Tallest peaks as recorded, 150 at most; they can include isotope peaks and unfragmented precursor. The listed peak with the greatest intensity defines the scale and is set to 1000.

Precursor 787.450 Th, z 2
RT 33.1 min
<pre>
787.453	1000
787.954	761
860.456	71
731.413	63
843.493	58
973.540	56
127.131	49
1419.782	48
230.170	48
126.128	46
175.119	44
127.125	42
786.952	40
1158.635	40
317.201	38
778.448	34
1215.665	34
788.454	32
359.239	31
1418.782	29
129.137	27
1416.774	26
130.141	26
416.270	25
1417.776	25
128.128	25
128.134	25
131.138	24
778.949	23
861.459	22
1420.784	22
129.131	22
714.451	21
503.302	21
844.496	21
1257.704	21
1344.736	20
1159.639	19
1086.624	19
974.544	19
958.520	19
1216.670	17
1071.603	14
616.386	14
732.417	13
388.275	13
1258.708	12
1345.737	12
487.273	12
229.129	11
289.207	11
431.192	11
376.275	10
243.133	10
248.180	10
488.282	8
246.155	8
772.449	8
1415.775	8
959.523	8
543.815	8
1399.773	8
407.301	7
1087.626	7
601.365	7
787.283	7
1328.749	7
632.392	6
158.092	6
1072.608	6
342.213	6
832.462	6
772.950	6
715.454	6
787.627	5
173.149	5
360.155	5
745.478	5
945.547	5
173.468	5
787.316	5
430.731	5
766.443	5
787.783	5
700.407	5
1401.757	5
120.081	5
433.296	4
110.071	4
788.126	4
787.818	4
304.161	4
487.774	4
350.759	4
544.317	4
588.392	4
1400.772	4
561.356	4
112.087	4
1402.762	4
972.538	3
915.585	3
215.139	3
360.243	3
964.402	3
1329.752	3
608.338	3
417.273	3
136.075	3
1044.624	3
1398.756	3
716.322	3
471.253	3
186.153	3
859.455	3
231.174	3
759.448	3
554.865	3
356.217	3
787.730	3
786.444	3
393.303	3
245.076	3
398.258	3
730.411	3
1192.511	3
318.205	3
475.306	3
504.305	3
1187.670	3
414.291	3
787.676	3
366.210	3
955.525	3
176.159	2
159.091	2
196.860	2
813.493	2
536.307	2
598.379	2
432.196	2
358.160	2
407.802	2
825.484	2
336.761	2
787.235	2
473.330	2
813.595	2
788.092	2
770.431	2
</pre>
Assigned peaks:
- y1 +R, 175.119
- y2 +A, 246.155
- y3 +I, 359.239
- y5 +IE, 601.365
- y6 +I, 714.451
- y7 +E, 843.493
- y8 +D, 958.520
- y9 +L, 1071.603
- y9^2+, 536.307
- y10 +S, 1158.635
- y11 +V, 1257.704
- b1 +[+229.1629]-S, 317.201
- b2 +V, 416.270
- b3 +S, 503.302
- b4 +L, 616.386
- b5 +D, 731.413
- b6 +E, 860.456
- b7 +I, 973.540
- b8 +I, 1086.624
- b9 +E, 1215.665
- b10 +I, 1328.749
- y1-NH3, 158.092
- y2-NH3, 229.129
- y3-NH3, 342.213
- y4-NH3, 471.253
- y7-H2O, 825.484
- b2-H2O, 398.258
- b4-H2O, 598.379
- b7-H2O, 955.525
- a1, 289.207
- a2, 388.275
- a3, 475.306
- a4, 588.392
- a6, 832.462
- a7, 945.547
- a9, 1187.670
- precursor-H2O^2+, 778.448
- precursor^2+, 787.453
- int EI-CO, 215.139
- int EI, 243.133
- int DE, 245.076
- int EII, 356.217
- int LDE, 358.160
- Imm-R-NH3, 112.087
- cleaved tag, 230.170
- reporter ion, 126.128
- reporter ion, 127.125
- reporter ion, 127.131
- reporter ion, 128.128
- reporter ion, 128.134
- reporter ion, 129.131
- reporter ion, 129.137
- reporter ion, 130.141
- reporter ion, 131.138
- cleaved tag M+1, 231.174
- b1 M+1, 318.205
- y3 M+1, 360.243
- b2 M+1, 417.273
- b3 M+1, 504.305
- y6 M+1, 715.454
- b5 M+1, 732.417
- precursor-H2O^2+ M+1, 778.949
- y7 M+1, 844.496
- b6 M+1, 861.459
- y8 M+1, 959.523
- b7 M+1, 974.544
- y9 M+1, 1072.608
- b8 M+1, 1087.626
- y10 M+1, 1159.639
- b9 M+1, 1216.670
- y11 M+1, 1258.708
- b10 M+1, 1329.752
Proposed sequence: [+229.1629]-SVSLDEIIEIAR
Match confidence: confident
Molecular formula: C66[13C]4H121N16[15N]O23; Theoretical neutral mass: 1572.8926 Da; Share of listed intensity explained: 63%; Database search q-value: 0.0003; Protein: 60S ribosomal protein L12-like protein (CTHT_0066380, G0SGH8); Protein's organism: Chaetomium thermophilum; Observed mass: 1572.885 Da; Residues whose order the peaks leave open: none

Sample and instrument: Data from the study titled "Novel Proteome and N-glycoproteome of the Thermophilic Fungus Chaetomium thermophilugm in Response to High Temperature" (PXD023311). The sample was taken from Thermochaetoides thermophila. Sample conditions: strain: CGMCC 3.17990; material: mycelium; medium: CCM medium; time: 3 days growth; temperature: 30, 50 and 55 °C mixed in one TMT set; fraction: 18. Cleavage enzyme: trypsin. Precursors were fragmented using HCD; instrument: Q Exactive Plus.